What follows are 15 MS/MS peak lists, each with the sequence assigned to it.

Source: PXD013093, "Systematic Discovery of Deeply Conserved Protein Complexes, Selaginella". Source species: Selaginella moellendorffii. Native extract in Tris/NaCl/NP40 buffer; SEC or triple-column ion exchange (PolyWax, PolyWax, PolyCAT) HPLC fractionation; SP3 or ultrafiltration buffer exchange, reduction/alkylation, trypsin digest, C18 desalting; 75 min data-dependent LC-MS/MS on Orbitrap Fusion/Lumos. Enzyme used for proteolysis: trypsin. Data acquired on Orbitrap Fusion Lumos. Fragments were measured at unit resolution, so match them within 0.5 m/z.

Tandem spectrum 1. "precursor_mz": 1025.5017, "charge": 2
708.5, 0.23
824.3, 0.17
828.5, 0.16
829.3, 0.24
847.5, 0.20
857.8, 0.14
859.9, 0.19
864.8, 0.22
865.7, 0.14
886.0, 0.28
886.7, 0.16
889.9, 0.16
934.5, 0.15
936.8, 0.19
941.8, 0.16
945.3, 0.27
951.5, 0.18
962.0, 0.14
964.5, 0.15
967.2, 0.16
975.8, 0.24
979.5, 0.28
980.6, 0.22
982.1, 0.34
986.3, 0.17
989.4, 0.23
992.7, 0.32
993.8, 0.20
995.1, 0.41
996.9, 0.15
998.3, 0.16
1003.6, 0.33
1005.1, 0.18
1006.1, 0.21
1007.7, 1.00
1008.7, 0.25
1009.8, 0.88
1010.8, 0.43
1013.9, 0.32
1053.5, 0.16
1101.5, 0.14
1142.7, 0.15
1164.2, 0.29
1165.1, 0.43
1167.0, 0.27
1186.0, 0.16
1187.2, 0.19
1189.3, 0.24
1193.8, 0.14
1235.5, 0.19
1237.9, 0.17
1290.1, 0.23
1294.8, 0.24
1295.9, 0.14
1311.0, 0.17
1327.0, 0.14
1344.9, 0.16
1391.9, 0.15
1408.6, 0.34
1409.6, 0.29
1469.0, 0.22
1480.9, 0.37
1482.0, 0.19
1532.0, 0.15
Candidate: AANVTIWTDVDGVYSADPR
Chance of being right: 0.90
Formula: C90H136N24O31; Calculated mass: 2048.9803 Da; Cleavages seen: 5 of 18; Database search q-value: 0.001
Fragment matches:
708.5 → y6+
979.5 → y9+
1193.8 → y11+
1294.8 → y12+
1480.9 → y13+
847.5 → y8-NH3+
980.6 → y9+ isotope
1295.9 → y12+ isotope
1482.0 → y13+ isotope

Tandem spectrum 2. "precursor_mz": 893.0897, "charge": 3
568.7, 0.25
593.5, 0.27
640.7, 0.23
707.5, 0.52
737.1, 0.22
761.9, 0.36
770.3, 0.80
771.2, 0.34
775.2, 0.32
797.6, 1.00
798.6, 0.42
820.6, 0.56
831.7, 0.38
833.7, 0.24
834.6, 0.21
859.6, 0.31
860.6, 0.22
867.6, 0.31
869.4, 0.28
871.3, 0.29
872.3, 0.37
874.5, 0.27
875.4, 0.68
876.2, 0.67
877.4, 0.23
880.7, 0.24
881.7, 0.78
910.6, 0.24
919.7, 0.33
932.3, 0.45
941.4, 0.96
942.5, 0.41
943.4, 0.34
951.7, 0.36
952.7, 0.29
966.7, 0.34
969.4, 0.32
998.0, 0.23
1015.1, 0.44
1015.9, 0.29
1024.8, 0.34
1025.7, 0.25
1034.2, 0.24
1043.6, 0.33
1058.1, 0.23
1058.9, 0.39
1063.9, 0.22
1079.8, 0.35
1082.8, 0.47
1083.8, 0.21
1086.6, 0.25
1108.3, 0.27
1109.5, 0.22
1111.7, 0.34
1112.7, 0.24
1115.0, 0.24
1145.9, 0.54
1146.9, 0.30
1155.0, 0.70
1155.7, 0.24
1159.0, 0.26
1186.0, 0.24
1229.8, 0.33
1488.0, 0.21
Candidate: QLQPSEYNSGTFTLSNLGM[Oxidation]FGVDR
Chance of being right: 0.90
Formula: C116H177N31O40S; Calculated mass: 2676.2490 Da; Cleavages seen: 8 of 23; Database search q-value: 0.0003
Fragment matches:
593.5 → y5+
797.6 → y7+
910.6 → y8+
1024.8 → y9+
1111.7 → y10+
737.1 → y13++
859.6 → y16++
1155.0 → y21++
941.4 → b17++
1086.6 → b10-H2O+
775.2 → b14-H2O++
932.3 → b17-H2O++
1034.2 → b19-H2O++
1186.0 → b22-H2O++
798.6 → y7+ isotope
1025.7 → y9+ isotope
1112.7 → y10+ isotope

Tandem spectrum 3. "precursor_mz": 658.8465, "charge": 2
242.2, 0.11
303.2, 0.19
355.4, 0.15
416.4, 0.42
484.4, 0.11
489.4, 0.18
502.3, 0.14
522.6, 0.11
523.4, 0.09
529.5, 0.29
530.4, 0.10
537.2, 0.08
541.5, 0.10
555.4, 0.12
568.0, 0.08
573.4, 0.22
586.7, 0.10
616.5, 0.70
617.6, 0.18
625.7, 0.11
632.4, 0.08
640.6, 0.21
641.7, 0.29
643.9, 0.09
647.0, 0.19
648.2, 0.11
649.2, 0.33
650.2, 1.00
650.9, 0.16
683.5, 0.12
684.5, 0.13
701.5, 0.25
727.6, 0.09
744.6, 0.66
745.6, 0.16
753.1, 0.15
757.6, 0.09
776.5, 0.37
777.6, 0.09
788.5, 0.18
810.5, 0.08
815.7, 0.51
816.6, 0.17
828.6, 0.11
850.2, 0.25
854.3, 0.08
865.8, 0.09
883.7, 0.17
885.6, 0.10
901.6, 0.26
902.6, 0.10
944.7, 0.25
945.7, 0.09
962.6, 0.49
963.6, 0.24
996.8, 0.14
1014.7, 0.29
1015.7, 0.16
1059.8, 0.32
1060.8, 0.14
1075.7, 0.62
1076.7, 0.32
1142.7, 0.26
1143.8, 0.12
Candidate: SGLDEAQSLIQR
Chance of being right: 0.99
Formula: C54H93N17O21; Calculated mass: 1315.6732 Da; Cleavages seen: 9 of 11; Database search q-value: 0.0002
Fragment matches:
303.2 → y2+
416.4 → y3+
529.5 → y4+
616.5 → y5+
744.6 → y6+
815.7 → y7+
944.7 → y8+
1059.8 → y9+
502.3 → b5+
573.4 → b6+
701.5 → b7+
788.5 → b8+
901.6 → b9+
1014.7 → b10+
1142.7 → b11+
727.6 → y6-NH3+
484.4 → b5-H2O+
555.4 → b6-H2O+
683.5 → b7-H2O+
684.5 → b7-NH3+
883.7 → b9-H2O+
650.2 → precursor-H2O++
617.6 → y5+ isotope
745.6 → y6+ isotope
816.6 → y7+ isotope
902.6 → b9+ isotope
945.7 → y8+ isotope
1015.7 → b10+ isotope
1060.8 → y9+ isotope
1143.8 → b11+ isotope

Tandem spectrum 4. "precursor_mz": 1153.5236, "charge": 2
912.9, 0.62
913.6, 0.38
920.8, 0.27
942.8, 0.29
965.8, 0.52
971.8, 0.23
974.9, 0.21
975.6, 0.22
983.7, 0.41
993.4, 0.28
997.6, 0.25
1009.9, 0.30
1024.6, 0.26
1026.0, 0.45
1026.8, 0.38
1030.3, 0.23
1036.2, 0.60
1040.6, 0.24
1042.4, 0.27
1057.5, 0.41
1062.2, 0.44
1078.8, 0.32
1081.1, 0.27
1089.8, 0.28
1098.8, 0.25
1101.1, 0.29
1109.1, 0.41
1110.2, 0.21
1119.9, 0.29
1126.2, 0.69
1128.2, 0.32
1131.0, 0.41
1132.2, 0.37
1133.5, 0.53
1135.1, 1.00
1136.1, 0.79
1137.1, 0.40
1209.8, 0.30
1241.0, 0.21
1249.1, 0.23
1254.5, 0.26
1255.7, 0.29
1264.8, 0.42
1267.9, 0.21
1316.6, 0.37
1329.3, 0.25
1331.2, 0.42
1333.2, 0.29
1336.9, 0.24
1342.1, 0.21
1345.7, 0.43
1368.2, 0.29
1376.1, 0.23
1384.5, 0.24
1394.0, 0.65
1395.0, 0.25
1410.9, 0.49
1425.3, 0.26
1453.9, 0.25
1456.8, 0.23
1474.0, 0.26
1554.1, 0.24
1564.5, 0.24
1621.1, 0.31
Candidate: EDNPDDGGIESVLDQVESLM[Oxidation]K
Chance of being right: 0.90
Formula: C94H152N24O41S; Calculated mass: 2305.0268 Da; Cleavages seen: 7 of 20; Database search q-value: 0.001
Fragment matches:
965.8 → y8+
1078.8 → y9+
1264.8 → y11+
1394.0 → y12+
1621.1 → y15+
974.9 → y18++
913.6 → b9+
1456.8 → b14+
1024.6 → b10-H2O+
1395.0 → y12+ isotope

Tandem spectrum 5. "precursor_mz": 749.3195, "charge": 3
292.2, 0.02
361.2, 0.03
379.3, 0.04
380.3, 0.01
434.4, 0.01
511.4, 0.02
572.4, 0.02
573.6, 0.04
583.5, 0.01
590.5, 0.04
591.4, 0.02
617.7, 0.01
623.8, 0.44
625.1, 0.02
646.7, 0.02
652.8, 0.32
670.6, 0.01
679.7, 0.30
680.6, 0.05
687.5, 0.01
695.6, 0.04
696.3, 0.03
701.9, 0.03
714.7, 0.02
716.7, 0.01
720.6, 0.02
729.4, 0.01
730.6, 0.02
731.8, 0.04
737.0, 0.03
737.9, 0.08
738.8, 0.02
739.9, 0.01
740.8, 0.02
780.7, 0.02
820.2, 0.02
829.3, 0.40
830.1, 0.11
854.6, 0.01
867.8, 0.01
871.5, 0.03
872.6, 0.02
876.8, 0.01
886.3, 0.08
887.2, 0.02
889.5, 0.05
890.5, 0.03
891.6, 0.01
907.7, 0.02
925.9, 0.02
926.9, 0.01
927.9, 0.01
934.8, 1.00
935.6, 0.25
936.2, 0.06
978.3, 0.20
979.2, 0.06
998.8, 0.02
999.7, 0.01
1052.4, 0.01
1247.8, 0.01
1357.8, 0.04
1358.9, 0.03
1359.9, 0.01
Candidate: SGFSPNPSDPDYDHFSSFSR
Chance of being right: 0.99
Formula: C99H132N26O35; Calculated mass: 2244.9348 Da; Cleavages seen: 7 of 19; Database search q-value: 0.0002
Fragment matches:
1357.8 → y11+
679.7 → y11++
737.0 → y12++
780.7 → y13++
829.3 → y14++
886.3 → y15++
934.8 → y16++
623.8 → y16+++
978.3 → y17++
292.2 → b3+
379.3 → b4+
590.5 → b6+
889.5 → b9+
361.2 → b4-H2O+
871.5 → b9-H2O+
380.3 → b4+ isotope
591.4 → b6+ isotope
890.5 → b9+ isotope
1358.9 → y11+ isotope

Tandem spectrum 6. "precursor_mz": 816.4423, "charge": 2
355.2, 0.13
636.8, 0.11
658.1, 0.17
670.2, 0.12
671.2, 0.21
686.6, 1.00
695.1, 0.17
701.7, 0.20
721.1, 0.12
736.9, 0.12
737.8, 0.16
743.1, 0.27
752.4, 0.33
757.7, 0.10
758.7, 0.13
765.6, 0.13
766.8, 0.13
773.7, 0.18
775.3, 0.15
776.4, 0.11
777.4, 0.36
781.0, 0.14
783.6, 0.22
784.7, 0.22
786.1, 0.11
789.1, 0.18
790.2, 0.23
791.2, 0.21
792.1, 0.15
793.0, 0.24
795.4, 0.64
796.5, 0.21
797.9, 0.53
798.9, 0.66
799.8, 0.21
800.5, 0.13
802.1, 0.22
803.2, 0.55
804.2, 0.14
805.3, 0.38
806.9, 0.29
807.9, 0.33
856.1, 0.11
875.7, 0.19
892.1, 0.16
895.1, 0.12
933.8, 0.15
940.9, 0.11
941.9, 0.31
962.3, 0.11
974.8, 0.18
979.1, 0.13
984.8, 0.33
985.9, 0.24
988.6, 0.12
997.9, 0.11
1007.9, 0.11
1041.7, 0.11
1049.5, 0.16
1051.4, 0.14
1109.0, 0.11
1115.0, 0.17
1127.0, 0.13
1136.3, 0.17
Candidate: KDEEGVVTNLFRPK
Chance of being right: 0.90
Formula: C72H118N20O23; Calculated mass: 1630.8679 Da; Cleavages seen: 2 of 13; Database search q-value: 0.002
Fragment matches:
752.4 → y13++
658.1 → b6+
355.2 → b3-H2O+
695.1 → y12++ or b12++
807.9 → precursor-H2O++

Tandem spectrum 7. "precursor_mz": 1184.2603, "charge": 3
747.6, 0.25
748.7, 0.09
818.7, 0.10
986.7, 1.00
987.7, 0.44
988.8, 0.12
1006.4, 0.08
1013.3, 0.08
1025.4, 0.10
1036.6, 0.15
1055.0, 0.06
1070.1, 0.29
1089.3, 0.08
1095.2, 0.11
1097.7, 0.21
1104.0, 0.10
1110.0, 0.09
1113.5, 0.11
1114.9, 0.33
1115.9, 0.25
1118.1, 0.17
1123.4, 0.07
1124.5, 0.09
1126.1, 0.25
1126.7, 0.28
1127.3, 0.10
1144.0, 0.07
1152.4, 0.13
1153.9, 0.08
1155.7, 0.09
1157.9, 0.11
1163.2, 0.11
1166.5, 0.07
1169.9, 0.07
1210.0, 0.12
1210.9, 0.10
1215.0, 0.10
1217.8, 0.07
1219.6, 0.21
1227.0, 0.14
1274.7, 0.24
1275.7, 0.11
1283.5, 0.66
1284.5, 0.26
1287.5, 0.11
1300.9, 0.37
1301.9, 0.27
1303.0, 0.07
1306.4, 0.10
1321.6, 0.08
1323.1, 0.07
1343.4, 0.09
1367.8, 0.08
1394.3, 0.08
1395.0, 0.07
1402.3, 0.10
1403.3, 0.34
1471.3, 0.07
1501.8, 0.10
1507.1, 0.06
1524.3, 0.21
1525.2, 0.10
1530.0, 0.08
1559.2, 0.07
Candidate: IPLHASSQSDIDEIENLFQISVQPAAPVDSSSR
Chance of being right: 0.90
Formula: C153H244N42O55; Calculated mass: 3549.7587 Da; Cleavages seen: 7 of 32; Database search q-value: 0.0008
Fragment matches:
747.6 → y7+
986.7 → y10+
1114.9 → y11+
1300.9 → y13+
1036.6 → b10+
1507.1 → b14+
1126.1 → b20++
1169.9 → b21++
1219.6 → b22++
1283.5 → b23++
1097.7 → y11-NH3+
818.7 → y8+ or b15++
748.7 → y7+ isotope
987.7 → y10+ isotope
1115.9 → y11+ isotope
1301.9 → y13+ isotope

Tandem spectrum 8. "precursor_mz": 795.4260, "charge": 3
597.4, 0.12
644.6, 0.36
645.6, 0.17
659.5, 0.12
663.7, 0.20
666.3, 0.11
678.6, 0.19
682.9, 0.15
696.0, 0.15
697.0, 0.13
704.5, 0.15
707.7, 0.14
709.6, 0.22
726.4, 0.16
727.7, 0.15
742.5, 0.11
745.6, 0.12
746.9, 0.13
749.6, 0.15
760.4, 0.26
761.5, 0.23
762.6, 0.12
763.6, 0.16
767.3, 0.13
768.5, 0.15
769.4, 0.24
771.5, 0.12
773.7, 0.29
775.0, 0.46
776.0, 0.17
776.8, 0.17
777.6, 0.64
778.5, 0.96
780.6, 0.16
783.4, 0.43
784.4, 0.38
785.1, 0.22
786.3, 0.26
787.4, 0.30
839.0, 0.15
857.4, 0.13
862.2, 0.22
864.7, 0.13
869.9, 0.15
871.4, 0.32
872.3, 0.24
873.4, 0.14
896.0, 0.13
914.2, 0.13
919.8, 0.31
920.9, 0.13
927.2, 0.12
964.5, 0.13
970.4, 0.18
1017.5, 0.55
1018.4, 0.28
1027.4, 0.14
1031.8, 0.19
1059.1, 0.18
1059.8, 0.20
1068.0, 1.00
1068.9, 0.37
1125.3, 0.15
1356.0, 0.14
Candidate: HLTPFLPSHPVVSTGGIPPSSEK
Chance of being right: 0.90
Formula: C109H170N28O32; Calculated mass: 2383.2536 Da; Cleavages seen: 8 of 22; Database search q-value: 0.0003
Fragment matches:
644.6 → y6+
1059.8 → y11+
746.9 → y15++
1017.5 → y20++
1068.0 → y21++
709.6 → b6+
663.7 → b12++
786.3 → b15++
871.4 → b17++
919.8 → b18++
645.6 → y6+ isotope

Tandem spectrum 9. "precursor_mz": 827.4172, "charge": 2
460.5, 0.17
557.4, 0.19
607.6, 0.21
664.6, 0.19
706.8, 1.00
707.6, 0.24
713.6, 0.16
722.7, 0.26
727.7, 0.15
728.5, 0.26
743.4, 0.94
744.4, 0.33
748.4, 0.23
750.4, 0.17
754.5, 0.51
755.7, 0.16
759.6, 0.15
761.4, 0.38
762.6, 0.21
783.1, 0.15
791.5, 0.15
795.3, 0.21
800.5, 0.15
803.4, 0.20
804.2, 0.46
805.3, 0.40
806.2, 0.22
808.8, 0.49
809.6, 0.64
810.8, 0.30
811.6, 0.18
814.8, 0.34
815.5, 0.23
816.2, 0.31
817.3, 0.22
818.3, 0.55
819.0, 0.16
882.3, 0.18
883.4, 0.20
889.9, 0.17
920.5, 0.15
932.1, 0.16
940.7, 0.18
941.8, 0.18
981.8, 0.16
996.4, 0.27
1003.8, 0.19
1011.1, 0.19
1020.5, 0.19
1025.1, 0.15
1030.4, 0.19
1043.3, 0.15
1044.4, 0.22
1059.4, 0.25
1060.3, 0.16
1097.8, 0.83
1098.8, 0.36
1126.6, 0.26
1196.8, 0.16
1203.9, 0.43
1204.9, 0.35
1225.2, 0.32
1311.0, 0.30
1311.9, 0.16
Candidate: TNQNVEDVFFTIAR
Chance of being right: 0.90
Formula: C73H112N20O24; Calculated mass: 1652.8158 Da; Cleavages seen: 6 of 13; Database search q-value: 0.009
Fragment matches:
460.5 → y4+
607.6 → y5+
754.5 → y6+
1097.8 → y9+
1196.8 → y10+
1311.0 → y11+
557.4 → b5+
818.3 → precursor-H2O++
755.7 → y6+ isotope
1098.8 → y9+ isotope
1311.9 → y11+ isotope

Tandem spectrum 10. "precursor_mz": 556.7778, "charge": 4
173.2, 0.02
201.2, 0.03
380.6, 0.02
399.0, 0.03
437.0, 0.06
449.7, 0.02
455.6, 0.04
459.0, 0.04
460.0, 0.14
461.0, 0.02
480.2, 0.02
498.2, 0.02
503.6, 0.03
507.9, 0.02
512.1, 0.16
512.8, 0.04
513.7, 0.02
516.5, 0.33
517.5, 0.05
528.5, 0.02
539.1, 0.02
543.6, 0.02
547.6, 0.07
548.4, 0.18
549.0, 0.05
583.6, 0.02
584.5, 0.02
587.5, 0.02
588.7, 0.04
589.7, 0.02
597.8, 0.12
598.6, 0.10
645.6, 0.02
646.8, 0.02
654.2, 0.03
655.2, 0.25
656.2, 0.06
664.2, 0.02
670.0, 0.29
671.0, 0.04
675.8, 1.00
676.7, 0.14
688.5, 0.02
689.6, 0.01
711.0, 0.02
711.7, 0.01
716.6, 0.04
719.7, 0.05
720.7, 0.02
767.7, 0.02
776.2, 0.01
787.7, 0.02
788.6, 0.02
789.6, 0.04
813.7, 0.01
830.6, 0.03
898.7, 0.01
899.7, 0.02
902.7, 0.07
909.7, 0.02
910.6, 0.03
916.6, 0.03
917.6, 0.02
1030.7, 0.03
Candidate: SITKEDLENYISTHYTGPR
Chance of being right: 0.90
Formula: C97H150N26O34; Calculated mass: 2223.0808 Da; Cleavages seen: 5 of 18; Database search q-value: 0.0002
Fragment matches:
460.0 → y8++
516.5 → y9++
655.2 → y11++
675.8 → y17+++
201.2 → b2+
916.6 → b8+
1030.7 → b9+
597.8 → y10++ or b10++
917.6 → b8+ isotope

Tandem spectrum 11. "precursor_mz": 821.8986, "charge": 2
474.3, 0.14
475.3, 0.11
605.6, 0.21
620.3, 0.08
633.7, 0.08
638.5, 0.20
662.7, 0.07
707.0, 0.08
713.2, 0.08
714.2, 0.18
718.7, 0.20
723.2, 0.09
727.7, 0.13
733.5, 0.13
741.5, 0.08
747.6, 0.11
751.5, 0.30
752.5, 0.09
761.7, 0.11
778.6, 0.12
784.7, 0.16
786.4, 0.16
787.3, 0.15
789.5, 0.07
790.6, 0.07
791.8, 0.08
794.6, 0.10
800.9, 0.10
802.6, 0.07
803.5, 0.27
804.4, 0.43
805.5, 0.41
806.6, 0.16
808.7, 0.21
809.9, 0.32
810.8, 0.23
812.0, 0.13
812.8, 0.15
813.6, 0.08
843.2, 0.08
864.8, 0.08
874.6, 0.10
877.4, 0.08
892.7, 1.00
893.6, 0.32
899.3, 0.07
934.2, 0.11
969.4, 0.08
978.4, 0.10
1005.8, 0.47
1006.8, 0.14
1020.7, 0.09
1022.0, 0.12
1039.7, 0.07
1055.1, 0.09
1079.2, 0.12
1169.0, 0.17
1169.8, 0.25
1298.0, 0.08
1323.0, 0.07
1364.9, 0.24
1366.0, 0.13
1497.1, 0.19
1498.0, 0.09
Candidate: SEEEYISSLMDLVK
Chance of being right: 0.99
Formula: C71H115N15O27S; Calculated mass: 1641.7808 Da; Cleavages seen: 10 of 13; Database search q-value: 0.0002
Fragment matches:
474.3 → y4+
605.6 → y5+
718.7 → y6+
892.7 → y8+
1005.8 → y9+
1169.0 → y10+
1298.0 → y11+
714.2 → y12++
778.6 → y13++
638.5 → b5+
751.5 → b6+
1169.8 → b10+
1497.1 → b13+
874.6 → y8-H2O+
620.3 → b5-H2O+
733.5 → b6-H2O+
1020.7 → b9-H2O+
752.5 → b6+ isotope
893.6 → y8+ isotope
1006.8 → y9+ isotope
1498.0 → b13+ isotope

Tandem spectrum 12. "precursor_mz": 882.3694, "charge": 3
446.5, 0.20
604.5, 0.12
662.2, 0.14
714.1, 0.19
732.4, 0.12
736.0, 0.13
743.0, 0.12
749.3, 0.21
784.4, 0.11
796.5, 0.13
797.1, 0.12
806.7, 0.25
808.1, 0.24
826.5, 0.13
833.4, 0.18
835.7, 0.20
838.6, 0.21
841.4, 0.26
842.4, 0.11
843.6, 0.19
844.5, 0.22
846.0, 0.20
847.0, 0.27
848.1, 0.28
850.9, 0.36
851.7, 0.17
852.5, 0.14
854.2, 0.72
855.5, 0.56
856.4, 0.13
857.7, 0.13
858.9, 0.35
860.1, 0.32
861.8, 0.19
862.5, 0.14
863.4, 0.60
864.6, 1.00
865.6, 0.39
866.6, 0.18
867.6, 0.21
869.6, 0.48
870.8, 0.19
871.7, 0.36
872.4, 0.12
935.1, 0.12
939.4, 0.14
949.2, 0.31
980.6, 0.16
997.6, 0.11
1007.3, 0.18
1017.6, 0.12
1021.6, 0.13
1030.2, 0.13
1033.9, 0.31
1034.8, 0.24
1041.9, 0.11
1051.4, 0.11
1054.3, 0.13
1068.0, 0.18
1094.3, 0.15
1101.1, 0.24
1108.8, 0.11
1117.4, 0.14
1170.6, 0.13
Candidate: FGM[Oxidation]GSDKAEDQDEGEGDEQSASALR
Chance of being right: 0.90
Formula: C104H161N31O48S; Calculated mass: 2644.0831 Da; Cleavages seen: 6 of 24; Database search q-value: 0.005
Fragment matches:
446.5 → y4+
604.5 → y6+
796.5 → y15++
854.2 → y16++
939.4 → b9+
1054.3 → b10+
806.7 → b15++
835.7 → b16++
1021.6 → b19++
732.4 → y7+ or y14++

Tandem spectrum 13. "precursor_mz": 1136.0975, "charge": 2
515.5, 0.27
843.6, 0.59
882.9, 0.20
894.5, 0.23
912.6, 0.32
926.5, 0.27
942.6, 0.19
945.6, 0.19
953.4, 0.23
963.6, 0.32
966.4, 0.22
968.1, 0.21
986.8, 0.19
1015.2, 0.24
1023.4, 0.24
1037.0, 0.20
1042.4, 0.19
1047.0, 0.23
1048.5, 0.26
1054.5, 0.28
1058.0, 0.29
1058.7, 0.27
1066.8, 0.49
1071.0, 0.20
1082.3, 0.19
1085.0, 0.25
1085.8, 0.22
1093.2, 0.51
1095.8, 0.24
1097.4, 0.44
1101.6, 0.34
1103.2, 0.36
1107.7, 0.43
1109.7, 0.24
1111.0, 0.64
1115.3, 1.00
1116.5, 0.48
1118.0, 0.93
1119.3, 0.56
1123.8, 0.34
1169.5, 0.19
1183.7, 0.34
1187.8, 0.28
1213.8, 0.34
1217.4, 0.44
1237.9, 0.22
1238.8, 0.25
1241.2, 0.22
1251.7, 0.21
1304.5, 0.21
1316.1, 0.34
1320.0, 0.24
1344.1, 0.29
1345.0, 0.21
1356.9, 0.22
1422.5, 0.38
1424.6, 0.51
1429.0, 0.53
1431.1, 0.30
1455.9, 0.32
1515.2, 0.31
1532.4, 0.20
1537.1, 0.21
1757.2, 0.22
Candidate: PLFITDEELEQLGGDVAAVVR
Chance of being right: 0.90
Formula: C101H163N25O34; Calculated mass: 2270.1794 Da; Cleavages seen: 6 of 20; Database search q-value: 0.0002
Fragment matches:
515.5 → y5+
843.6 → y9+
1213.8 → y12+
1455.9 → y14+
945.6 → b8+
1058.7 → b9+
1187.8 → b10+

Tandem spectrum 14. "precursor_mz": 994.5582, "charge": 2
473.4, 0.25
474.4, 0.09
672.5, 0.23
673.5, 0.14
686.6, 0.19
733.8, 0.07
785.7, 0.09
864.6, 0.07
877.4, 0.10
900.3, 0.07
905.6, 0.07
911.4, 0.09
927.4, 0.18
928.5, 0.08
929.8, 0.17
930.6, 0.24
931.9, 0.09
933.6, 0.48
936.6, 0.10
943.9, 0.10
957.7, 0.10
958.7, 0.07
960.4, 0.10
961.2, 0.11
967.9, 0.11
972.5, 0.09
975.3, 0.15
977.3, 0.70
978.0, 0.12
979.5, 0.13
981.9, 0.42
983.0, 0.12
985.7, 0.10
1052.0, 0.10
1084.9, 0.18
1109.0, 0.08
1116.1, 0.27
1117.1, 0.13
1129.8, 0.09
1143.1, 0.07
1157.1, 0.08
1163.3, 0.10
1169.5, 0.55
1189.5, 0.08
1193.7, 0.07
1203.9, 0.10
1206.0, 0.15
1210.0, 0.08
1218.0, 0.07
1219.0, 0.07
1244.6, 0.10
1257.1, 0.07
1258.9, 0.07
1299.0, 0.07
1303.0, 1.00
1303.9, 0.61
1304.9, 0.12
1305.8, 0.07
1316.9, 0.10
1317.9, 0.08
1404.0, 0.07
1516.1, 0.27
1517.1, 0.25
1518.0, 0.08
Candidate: LFIVGGVPEETLFIPQTK
Chance of being right: 0.90
Formula: C95H150N20O26; Calculated mass: 1987.1030 Da; Cleavages seen: 4 of 17; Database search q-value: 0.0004
Fragment matches:
733.8 → y6+
1206.0 → y10+
1303.0 → y11+
864.6 → y16++
686.6 → b7+
473.4 → y4+ or b4+
1516.1 → y14+ or b14+
985.7 → precursor-H2O++
1303.9 → y11+ isotope

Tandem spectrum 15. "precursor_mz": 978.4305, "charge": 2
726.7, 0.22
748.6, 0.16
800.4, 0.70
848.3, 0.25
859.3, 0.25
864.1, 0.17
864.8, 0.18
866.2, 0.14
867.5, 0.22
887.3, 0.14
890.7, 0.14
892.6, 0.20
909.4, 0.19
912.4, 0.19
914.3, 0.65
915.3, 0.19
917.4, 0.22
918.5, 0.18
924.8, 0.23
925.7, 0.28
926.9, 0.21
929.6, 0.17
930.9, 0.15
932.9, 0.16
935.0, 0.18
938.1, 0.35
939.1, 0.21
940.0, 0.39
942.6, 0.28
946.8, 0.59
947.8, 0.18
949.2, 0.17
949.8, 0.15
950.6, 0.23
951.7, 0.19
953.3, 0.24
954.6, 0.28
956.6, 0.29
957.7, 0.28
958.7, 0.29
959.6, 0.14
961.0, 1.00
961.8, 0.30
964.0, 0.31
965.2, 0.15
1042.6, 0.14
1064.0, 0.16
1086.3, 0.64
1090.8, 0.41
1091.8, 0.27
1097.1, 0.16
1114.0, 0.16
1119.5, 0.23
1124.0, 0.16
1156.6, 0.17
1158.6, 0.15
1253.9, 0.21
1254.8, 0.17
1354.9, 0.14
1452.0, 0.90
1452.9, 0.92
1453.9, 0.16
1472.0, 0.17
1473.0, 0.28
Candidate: DLEM[Oxidation]PTYTNQYVM[Oxidation]YR
Chance of being right: 0.90
Formula: C85H126N20O29S2; Calculated mass: 1954.8441 Da; Cleavages seen: 2 of 14; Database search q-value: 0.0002
Fragment matches:
1090.8 → y8+
1452.0 → y11+
866.2 → b7+
848.3 → b7-H2O+
1091.8 → y8+ isotope
1452.9 → y11+ isotope